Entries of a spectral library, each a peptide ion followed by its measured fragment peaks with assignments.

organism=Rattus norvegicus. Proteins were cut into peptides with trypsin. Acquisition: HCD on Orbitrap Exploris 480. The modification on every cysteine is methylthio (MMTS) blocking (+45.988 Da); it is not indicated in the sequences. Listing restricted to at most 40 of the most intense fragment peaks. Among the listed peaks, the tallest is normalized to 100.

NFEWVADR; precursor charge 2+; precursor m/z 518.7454
110.071 (10)
120.081 (100) [imm. F]
129.103 (6)
130.065 (12)
136.076 (21)
147.113 (8)
159.076 (7)
159.092 (15) [imm. W]
175.088 (10)
175.119 (39) [y1]
217.097 (18)
225.196 (6)
234.124 (79) [a2]
235.106 (25)
245.093 (11) [b2-NH3]
249.124 (7)
262.119 (29) [b2]
263.100 (11)
290.147 (6) [y2]
361.183 (29) [y3]
377.145 (8)
391.161 (21) [b3]
460.251 (38) [y4]
466.717 (6)
470.232 (6)
521.278 (6)
545.195 (7)
546.198 (16)
646.330 (86) [y5]
659.281 (8) [b5-NH3]
687.404 (7)
757.360 (15) [y6-H2O]
773.324 (15)
774.419 (7)
775.373 (89) [y6]
783.410 (7)
807.441 (6)
888.355 (12)
922.450 (15)
932.425 (28)
P(correct): 0.99

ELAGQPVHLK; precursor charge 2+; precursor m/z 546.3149
129.066 (12) [internal AG]
129.102 (25) [y1-H2O]
130.086 (14) [y1-NH3]
136.075 (12)
147.113 (31) [y1]
159.113 (20)
180.102 (72)
187.108 (14)
189.087 (16)
197.128 (30) [internal PV]
215.139 (88) [a2]
225.123 (13) [b2-H2O]
243.134 (30) [b2]
257.125 (16) [internal AGQ]
260.197 (18) [y2]
261.127 (13)
296.160 (21) [b3-H2O]
301.187 (50)
370.209 (11) [internal LAGQ]
397.255 (21) [y3]
408.198 (26)
490.728 (14)
515.281 (13)
593.377 (100) [y5]
618.353 (11)
704.408 (12) [y6-NH3]
718.365 (13)
729.378 (12)
746.417 (12)
765.324 (13)
776.396 (13)
778.456 (43) [y7]
815.397 (14) [b8-NH3]
833.415 (86)
849.493 (75) [y8]
857.445 (12)
878.410 (14)
906.487 (17)
980.450 (15)
993.437 (13)
P(correct): 0.99

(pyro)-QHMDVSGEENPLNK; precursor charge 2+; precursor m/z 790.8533
129.102 (15) [y1-H2O]
147.113 (12) [y1]
175.119 (7)
221.103 (17) [a2]
249.098 (84) [b2]
261.156 (28) [y2]
303.112 (15)
376.164 (8)
380.138 (25) [b3]
404.159 (15)
454.266 (6) [y4-NH3]
471.292 (39) [y4]
495.165 (95) [b4]
566.238 (31) [a5]
585.334 (12) [y5]
589.776 (22)
594.233 (37) [b5]
606.339 (7)
640.298 (9)
663.255 (17) [b6-H2O]
681.262 (11) [b6]
714.382 (8) [y6]
781.849 (13) [precursor-H2O^2]
782.345 (24) [precursor-NH3^2]
808.397 (14)
843.424 (6) [y7]
867.328 (11) [b8]
879.429 (9)
900.441 (32) [y8]
966.463 (15)
987.474 (90) [y9]
996.371 (12) [b9]
1081.492 (10)
1086.543 (18) [y10]
1110.416 (36) [b10]
1178.543 (100)
1201.572 (29) [y11]
1279.592 (6)
1320.545 (6) [b12]
1332.611 (19) [y12]
P(correct): 0.99